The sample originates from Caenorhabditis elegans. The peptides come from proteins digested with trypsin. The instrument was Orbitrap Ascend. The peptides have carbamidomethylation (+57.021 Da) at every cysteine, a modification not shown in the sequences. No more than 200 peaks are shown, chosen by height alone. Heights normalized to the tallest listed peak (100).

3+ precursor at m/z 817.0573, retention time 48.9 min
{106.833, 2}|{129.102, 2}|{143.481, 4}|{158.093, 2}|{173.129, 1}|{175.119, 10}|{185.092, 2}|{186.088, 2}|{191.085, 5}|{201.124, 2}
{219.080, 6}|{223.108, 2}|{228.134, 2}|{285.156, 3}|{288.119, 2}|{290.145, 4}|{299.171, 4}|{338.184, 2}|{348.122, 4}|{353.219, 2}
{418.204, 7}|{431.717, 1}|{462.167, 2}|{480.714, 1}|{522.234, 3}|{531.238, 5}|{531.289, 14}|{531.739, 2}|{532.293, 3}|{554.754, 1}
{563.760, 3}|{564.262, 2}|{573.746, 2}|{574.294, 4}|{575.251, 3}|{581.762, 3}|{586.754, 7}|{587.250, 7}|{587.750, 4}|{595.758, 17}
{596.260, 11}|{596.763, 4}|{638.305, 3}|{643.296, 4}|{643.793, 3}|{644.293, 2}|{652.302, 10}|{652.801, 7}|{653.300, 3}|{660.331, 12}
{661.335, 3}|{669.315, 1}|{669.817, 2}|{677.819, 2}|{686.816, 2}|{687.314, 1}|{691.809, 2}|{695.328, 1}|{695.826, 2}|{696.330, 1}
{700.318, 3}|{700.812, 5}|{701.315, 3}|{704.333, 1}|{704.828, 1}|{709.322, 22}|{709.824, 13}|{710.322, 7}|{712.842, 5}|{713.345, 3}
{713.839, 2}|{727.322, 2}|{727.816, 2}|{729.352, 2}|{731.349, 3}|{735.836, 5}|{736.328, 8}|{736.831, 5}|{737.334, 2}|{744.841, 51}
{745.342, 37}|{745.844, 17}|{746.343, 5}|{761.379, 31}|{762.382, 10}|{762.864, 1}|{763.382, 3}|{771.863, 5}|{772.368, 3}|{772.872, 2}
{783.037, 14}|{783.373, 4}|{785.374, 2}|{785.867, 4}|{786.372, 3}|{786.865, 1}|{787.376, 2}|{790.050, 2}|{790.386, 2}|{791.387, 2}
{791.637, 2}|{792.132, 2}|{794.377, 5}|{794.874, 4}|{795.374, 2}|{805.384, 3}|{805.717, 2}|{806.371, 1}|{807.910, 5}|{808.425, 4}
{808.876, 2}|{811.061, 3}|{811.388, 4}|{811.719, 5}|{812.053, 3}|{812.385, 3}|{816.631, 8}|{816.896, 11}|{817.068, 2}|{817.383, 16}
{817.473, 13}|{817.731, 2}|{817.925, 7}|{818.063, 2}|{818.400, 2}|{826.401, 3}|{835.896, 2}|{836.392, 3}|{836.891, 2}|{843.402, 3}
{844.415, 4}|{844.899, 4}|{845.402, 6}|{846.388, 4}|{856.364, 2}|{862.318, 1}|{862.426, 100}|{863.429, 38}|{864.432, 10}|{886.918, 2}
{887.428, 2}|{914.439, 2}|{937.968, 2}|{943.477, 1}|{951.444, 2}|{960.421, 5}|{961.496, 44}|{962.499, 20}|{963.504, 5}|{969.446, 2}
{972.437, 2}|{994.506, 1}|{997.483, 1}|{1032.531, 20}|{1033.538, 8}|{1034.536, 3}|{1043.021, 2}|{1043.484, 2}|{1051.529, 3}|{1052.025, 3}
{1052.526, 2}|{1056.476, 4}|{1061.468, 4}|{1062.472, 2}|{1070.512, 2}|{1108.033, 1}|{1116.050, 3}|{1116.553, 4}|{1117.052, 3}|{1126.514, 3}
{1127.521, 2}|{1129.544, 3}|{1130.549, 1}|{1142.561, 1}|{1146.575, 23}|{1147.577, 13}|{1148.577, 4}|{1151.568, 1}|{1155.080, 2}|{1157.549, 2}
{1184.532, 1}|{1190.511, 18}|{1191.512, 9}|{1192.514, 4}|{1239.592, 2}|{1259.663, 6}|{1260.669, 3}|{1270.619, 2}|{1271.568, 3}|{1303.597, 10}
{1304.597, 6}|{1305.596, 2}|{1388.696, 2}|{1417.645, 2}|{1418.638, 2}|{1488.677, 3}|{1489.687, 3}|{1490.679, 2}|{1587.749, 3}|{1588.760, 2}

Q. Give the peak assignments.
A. y1 at 175.119, y2 at 290.145, y3 at 418.204, y4 at 531.289, y5 at 660.331, y6 at 761.379, y7 at 862.426, y7++ at 431.717, y8 at 961.496, y9 at 1032.531, y10 at 1146.575, y11 at 1259.663, y12 at 1388.696, y16++ at 937.968, y17++ at 994.506, y18++ at 1051.529, y19++ at 1116.050, y20++ at 1151.568, b2 at 219.080, b3 at 348.122, b4 at 462.167, b5 at 575.251, b6 at 731.349, b8 at 960.421, b8++ at 480.714, b9 at 1061.468, b9++ at 531.238, b10 at 1190.511, b10++ at 595.758, b11 at 1303.597, b11++ at 652.302, b12 at 1417.645, b12++ at 709.322, b13 at 1488.677, b13++ at 744.841, b14 at 1587.749, b14++ at 794.377, b15++ at 844.899, y1-NH3 at 158.093, y7-H2O at 844.415, y7-NH3 at 845.402, y8-H2O at 943.477, y10-NH3 at 1129.544, y18-NH3++ at 1043.021, y20-H2O++ at 1142.561, b9-H2O++ at 522.234, b10-CH4SO at 1126.514, b10-H2O++ at 586.754, b11-CH4SO at 1239.592, b12-H2O++ at 700.318, b12-NH3++ at 700.812, b13-H2O++ at 735.836, b13-NH3++ at 736.328, b14-H2O++ at 785.374, b14-NH3++ at 785.867, b15-H2O++ at 835.896, b15-NH3++ at 836.392, b16-NH3++ at 886.918, a2 at 191.085, parent-H2O+++ at 811.061, int(VT-CO) at 173.129, int(NA) at 186.088, int(VT) at 201.124, int(NI) at 228.134, int(NAV) at 285.156, int(LNA) at 299.171, b9++ isotope at 531.739, y4 isotope at 532.293, b10++ isotope at 596.260, b10++ 2nd isotope at 596.763, b11++ isotope at 652.801, b11++ 2nd isotope at 653.300, y5 isotope at 661.335, b12-NH3++ isotope at 701.315, b12++ isotope at 709.824, b12++ 2nd isotope at 710.322, b13-NH3++ isotope at 736.831, b13-NH3++ 2nd isotope at 737.334, b13++ isotope at 745.342, b13++ 2nd isotope at 745.844, b13++ 3rd isotope at 746.343, y6 isotope at 762.382, y6 2nd isotope at 763.382, b14-NH3++ isotope at 786.372, b14++ isotope at 794.874, b14++ 2nd isotope at 795.374, parent-H2O+++ isotope at 811.388, parent-H2O+++ 2nd isotope at 811.719, parent-H2O+++ 3rd isotope at 812.053, b15-NH3++ isotope at 836.891, y7 isotope at 863.429, y7 2nd isotope at 864.432, y8 isotope at 962.499, y8 2nd isotope at 963.504, y9 isotope at 1033.538, y9 2nd isotope at 1034.536, y18++ isotope at 1052.025, y18++ 2nd isotope at 1052.526, b9 isotope at 1062.472, y19++ isotope at 1116.553, y19++ 2nd isotope at 1117.052, b10-CH4SO isotope at 1127.521, y10-NH3 isotope at 1130.549, y10 isotope at 1147.577, y10 2nd isotope at 1148.577, b10 isotope at 1191.512, b10 2nd isotope at 1192.514, y11 isotope at 1260.669, b11 isotope at 1304.597, b11 2nd isotope at 1305.596, b12 isotope at 1418.638, b13 isotope at 1489.687, b13 2nd isotope at 1490.679, b14 isotope at 1588.760

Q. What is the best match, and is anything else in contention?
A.
1. M[Oxidation]AENIRDNTELNAVTTELQDR (prob. 0.99)

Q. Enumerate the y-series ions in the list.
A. y1, y2, y3, y4, y5, y6, y7, y8, y9, y10, y11, y12, y16, y17, y18, y19 and y20.

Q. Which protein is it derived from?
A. Chromosome condensation protein dpy-27 (dpy-27, P48996), residues 540 to 560.

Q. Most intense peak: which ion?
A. Identity of m/z 862.426: y7 - the last 7 residues (TTELQDR), charge 1+.